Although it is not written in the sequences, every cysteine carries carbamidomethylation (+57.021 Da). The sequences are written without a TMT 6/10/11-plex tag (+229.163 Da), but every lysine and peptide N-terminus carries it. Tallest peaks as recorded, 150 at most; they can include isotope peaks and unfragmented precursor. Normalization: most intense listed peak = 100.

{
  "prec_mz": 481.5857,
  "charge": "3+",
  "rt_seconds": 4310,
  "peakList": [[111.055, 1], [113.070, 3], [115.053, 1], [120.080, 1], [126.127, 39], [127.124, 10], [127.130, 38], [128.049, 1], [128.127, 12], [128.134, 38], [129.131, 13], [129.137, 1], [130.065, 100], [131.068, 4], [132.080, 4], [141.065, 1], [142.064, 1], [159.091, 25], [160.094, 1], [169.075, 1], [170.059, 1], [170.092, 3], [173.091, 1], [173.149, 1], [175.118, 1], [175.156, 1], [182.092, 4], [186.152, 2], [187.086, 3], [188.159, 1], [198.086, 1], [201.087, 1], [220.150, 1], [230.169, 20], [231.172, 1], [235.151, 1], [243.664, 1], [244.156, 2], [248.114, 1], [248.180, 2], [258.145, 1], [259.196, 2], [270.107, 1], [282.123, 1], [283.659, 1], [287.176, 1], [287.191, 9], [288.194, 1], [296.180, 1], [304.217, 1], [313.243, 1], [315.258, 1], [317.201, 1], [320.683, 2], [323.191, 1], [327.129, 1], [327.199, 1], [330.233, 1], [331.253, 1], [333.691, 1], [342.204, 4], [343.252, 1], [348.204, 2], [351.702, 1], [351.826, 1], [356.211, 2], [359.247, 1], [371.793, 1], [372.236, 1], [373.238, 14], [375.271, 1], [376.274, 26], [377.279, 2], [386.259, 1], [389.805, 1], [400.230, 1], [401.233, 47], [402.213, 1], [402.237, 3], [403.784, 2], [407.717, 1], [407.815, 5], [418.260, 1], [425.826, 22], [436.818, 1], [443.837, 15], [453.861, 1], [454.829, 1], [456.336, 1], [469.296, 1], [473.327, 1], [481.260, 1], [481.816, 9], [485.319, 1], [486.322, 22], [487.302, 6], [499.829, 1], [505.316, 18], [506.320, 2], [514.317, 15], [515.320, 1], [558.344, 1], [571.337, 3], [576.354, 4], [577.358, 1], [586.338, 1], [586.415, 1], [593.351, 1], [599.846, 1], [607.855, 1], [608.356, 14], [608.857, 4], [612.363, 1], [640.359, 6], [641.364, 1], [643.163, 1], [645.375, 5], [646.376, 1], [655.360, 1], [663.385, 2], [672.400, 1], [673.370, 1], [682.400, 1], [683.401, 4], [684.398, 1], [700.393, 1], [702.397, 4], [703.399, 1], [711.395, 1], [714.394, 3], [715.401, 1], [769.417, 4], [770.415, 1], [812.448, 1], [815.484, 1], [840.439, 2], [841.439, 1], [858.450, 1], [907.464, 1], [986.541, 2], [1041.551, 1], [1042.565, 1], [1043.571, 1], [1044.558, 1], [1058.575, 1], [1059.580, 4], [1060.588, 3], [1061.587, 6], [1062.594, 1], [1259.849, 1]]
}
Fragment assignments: 376.27 y1 +K, 505.32 y2 +E, 576.35 y3 +A, 287.19 b1 +G, 401.23 b2 +N, 514.32 b3 +I, 700.39 b4 +W, 359.25 y1-NH3, 487.30 y2-H2O, 244.16 y2-H2O++, 558.34 y3-H2O, 645.38 y4-H3PO4, 323.19 y4-H3PO4++, 1058.58 y7-H3PO4, 769.42 b5-H3PO4, 259.20 a1, 373.24 a2, 486.32 a3, 672.40 a4, 173.09 int. AE-CO, 201.09 int. AE, 159.09 imm(W), 230.17 tag ion, 126.13 tag reporter, 127.12 tag reporter, 127.13 tag reporter, 128.13 tag reporter, 128.13 tag reporter, 129.13 tag reporter, 129.14 tag reporter, 160.09 imm(W) isotope, 231.17 tag ion isotope, 288.19 b1 isotope, 377.28 y1 isotope, 402.24 b2 isotope, 506.32 y2 isotope, 515.32 b3 isotope, 577.36 y3 isotope, 646.38 y4-H3PO4 isotope, 770.42 b5-H3PO4 isotope
Suggested sequence: GNIWS[+79.9663]AEK
Certainty: very strong, 99%
PTMs: phosphorylation on S5 | Bond coverage: 7 of 7 | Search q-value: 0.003 | Taxon: Homo sapiens

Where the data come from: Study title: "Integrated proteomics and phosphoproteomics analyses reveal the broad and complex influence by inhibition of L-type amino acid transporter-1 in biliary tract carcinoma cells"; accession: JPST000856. Species: Homo sapiens. The proteins underwent trypsin digestion. The peptides were measured on Q Exactive.